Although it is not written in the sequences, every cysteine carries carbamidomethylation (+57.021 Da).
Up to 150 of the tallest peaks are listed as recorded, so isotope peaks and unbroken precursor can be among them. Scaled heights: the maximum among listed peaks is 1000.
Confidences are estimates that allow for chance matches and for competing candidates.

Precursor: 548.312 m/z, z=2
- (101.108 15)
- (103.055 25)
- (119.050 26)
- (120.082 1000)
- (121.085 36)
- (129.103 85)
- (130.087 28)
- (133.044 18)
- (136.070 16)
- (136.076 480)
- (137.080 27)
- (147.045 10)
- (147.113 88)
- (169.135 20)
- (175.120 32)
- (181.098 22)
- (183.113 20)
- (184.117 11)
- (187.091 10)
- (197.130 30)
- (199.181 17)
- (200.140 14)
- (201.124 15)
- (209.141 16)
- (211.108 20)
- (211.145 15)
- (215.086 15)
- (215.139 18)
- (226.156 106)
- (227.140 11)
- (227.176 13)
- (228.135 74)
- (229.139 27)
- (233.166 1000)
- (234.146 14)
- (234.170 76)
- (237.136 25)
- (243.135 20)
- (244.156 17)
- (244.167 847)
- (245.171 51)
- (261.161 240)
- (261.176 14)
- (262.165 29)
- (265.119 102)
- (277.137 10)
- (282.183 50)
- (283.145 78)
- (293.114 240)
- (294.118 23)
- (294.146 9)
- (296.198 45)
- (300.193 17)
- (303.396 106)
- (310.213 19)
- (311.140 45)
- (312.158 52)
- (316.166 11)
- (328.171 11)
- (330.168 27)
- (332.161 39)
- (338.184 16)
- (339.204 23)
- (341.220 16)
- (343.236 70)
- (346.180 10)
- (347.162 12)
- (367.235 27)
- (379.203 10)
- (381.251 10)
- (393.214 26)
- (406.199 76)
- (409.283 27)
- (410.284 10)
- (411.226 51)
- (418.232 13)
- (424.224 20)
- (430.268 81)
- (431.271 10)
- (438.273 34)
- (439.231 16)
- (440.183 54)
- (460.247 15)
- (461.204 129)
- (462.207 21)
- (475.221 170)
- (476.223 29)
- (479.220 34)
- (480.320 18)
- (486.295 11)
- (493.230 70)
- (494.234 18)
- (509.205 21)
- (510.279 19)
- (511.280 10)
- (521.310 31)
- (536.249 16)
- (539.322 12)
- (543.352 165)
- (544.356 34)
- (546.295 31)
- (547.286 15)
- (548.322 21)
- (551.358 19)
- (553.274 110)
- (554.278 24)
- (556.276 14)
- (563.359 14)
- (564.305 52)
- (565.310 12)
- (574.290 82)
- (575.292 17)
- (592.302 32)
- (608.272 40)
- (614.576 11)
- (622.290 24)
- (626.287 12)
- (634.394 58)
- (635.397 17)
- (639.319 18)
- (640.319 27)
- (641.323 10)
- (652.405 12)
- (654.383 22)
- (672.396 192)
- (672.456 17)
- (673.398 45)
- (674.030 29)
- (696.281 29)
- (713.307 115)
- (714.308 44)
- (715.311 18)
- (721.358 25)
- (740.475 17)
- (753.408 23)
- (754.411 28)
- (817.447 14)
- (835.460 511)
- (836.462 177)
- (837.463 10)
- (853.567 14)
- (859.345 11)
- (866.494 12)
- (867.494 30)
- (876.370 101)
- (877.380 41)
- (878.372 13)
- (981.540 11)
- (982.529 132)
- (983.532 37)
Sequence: LFYELSVPK
How sure: firm
Other contenders: none
Modified residues: none | Formula: C54H82N10O14 | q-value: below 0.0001
Explained peaks: 101.108 [immonium K], 120.082 [immonium F], 121.085 [immonium F+i], 129.103 [y1-H2O], 130.087 [y1-NH3], 136.076 [immonium Y], 137.080 [immonium Y+i], 147.113 [y1], 169.135 [int VP-CO], 183.113 [int LS-H2O], 197.130 [int VP], 201.124 [int LS], 215.139 [int EL-CO], 226.156 [y2-H2O], 227.140 [y2-NH3], 233.166 [a2], 234.170 [a2+i], 243.135 [int EL], 244.167 [y2], 245.171 [y2+i], 261.161 [b2], 262.165 [b2+i], 265.119 [int YE-CO], 282.183 [int LSV-H2O], 283.145 [int FY-CO], 293.114 [int YE], 294.118 [int YE+i], 300.193 [int LSV], 311.140 [int FY], 312.158 [int ELS-H2O], 330.168 [int ELS], 343.236 [y3], 406.199 [int YEL], 418.232 [y7^2], 424.224 [b3], 430.268 [y4], 431.271 [y4+i], 440.183 [int FYE], 493.230 [int YELS], 494.234 [int YELS+i], 543.352 [y5], 544.356 [y5+i], 553.274 [b4], 554.278 [b4+i], 654.383 [y6-H2O], 672.396 [y6], 673.398 [y6+i], 817.447 [y7-H2O], 835.460 [y7], 836.462 [y7+i], 837.463 [y7+2i], 982.529 [y8], 983.532 [y8+i]
Likely interfering peptide: LPVVAATIYCNTYR (3+), giving 175.120 [y1], 211.145 [b2], 310.213 [b3], 338.184 [y2], 409.283 [b4], 439.231 [y3], 480.320 [b5], 551.358 [b6], 652.405 [b7], 713.307 [y5], 876.370 [y6]

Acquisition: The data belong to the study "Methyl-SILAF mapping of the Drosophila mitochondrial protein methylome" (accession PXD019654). The sample derives from Drosophila melanogaster. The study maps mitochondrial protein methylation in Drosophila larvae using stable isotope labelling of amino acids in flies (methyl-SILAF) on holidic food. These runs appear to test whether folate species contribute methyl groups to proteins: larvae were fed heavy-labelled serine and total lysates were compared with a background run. Digestion protease: trypsin. How were the ions fragmented? By HCD.